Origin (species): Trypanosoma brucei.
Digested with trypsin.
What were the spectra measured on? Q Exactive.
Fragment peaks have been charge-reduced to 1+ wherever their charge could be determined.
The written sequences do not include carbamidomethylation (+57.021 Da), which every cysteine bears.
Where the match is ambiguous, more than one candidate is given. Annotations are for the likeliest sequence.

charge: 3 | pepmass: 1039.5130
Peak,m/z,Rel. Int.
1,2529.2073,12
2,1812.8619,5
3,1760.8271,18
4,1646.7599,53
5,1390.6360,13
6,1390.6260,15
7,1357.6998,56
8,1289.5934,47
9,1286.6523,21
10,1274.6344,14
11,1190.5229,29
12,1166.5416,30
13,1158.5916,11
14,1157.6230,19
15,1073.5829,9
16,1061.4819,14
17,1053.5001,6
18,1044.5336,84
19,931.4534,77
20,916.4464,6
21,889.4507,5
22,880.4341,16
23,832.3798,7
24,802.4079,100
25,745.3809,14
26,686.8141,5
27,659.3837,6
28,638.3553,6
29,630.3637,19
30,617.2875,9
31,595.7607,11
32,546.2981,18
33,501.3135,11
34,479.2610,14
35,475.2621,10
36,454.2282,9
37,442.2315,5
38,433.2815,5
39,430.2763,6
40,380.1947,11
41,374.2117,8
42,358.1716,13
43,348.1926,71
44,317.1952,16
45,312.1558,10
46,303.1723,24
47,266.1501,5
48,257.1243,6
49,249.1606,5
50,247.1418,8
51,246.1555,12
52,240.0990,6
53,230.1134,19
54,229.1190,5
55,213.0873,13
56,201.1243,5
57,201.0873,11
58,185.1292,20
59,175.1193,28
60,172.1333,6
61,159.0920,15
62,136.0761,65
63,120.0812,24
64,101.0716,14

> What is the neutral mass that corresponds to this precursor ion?
Taking the proton mass 1.00728 off the m/z and then multiplying by 3 gives 3115.517 Da.

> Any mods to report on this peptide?
Nope.

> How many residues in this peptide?
The peptide is 28 residues long.

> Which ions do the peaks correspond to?
101.0716	immonium Q
175.1193	y1
185.1292	IA internal
201.0873	AE internal
201.1243	VT internal
229.1190	EV internal
230.1134	TQ internal
246.1555	y2
257.1243	QQ internal
317.1952	y3
358.1716	TQQ internal
430.2763	y4
442.2315	QIAE internal
501.3135	y5
595.7607	b10++
630.3637	y6
686.8141	b12-H2O++
745.3809	y7
802.4079	y8
880.4341	b15++
931.4534	y9
1044.5336	y10
1061.4819	b9
1157.6230	y11
1190.5229	b10
1286.6523	y12
1289.5934	b11
1357.6998	y13
1390.6360	b12
1646.7599	b14
1812.8619	b16-H2O

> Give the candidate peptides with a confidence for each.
{"STLEERDTEEVTQQIAEILEGDEALAAR": "very high, 98%"}

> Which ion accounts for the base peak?
m/z 802.4079 is due to y8, that is, the last 8 residues (GDEALAAR), charge 1+.